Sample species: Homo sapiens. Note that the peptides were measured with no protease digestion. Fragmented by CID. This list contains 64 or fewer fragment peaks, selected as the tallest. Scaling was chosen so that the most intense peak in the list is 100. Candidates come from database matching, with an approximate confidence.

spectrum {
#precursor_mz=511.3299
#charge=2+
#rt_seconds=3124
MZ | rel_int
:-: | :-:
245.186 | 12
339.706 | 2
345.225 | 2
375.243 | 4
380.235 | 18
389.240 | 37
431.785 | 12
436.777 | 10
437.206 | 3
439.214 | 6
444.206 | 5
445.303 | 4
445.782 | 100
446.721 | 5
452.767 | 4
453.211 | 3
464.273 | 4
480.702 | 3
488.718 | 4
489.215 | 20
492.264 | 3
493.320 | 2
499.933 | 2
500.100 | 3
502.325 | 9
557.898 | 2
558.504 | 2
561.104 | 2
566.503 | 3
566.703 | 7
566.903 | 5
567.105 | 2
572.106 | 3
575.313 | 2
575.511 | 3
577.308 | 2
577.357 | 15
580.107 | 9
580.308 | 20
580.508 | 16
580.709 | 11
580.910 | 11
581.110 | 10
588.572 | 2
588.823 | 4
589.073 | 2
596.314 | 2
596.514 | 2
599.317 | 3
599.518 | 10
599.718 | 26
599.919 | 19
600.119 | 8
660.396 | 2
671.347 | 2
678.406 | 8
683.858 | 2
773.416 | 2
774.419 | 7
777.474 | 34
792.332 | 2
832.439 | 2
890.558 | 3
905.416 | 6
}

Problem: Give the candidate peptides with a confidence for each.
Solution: GRHLLTVLL - very high

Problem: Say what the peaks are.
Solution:
245.19 y2
339.71 b6(2+)
380.24 b7-18(2+)
389.24 b7(2+)
436.78 b8-18(2+)
445.30 y4
445.78 b8(2+)
464.27 b4
502.33 p-18(2+)
577.36 b5
660.40 b6-18
678.41 b6
777.47 b7
890.56 b8

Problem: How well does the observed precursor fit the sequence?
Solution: Using the theoretical m/z of 511.3295, one obtains an error of +0.8 ppm.

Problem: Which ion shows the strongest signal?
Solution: The peak at m/z 445.782 belongs to b8(2+), i.e. the first 8 residues (GRHLLTVL), charge 2+.

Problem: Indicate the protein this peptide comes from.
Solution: E3 ubiquitin-protein ligase UBR4 (UBR4, Q5T4S7), residues 4501 to 4509.

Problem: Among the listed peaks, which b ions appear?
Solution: b4, b5, b6, b7 and b8.